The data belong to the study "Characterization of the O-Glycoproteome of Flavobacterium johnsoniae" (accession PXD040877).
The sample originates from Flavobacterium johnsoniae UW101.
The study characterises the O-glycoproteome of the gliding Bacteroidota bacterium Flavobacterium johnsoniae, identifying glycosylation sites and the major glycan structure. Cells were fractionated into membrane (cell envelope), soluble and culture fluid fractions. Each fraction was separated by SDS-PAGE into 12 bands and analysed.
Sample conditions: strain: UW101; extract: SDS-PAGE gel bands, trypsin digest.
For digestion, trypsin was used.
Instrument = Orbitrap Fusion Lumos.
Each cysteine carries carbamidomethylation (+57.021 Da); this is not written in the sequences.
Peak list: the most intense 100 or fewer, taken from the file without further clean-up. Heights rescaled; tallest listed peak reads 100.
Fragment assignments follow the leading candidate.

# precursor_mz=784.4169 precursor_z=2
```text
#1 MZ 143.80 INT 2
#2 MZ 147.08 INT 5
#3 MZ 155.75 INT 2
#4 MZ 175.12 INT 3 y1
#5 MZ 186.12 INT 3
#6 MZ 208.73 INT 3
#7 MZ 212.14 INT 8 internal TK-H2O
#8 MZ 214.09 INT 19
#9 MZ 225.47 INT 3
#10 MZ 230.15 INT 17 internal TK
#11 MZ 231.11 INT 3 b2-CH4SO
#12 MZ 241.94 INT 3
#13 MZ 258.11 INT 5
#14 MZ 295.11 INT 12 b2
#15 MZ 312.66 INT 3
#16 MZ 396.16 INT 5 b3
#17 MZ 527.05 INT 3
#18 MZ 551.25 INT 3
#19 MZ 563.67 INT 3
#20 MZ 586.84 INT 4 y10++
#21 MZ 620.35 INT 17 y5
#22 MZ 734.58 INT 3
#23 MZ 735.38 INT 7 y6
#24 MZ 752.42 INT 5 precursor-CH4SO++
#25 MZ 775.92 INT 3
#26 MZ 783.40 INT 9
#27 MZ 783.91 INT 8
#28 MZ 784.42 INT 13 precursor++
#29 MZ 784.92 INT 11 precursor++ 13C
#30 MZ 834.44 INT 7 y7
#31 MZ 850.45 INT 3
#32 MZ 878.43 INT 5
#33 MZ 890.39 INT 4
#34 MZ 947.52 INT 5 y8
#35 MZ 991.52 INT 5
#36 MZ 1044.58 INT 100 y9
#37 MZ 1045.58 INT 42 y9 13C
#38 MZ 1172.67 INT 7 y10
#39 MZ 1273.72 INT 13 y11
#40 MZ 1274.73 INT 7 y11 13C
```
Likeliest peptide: FM(+15.99)TKPLVDQGIFR (confidence 99%)
Modified residues: oxidation on M2
Formula: C72H114N18O19S
Calculated mass: 1566.8228 Da
Precursor mass error: -2.3 ppm
Explained intensity: 75%
Source protein: ABC-type nitrate/sulfonate/bicarbonate transport systems periplasmic components-like protein (Fjoh_2834, A5FG09)
Taxon: Flavobacterium johnsoniae
Measured neutral mass: 1566.819 Da
Residues whose order the peaks leave open: F1-M2, Q9-F12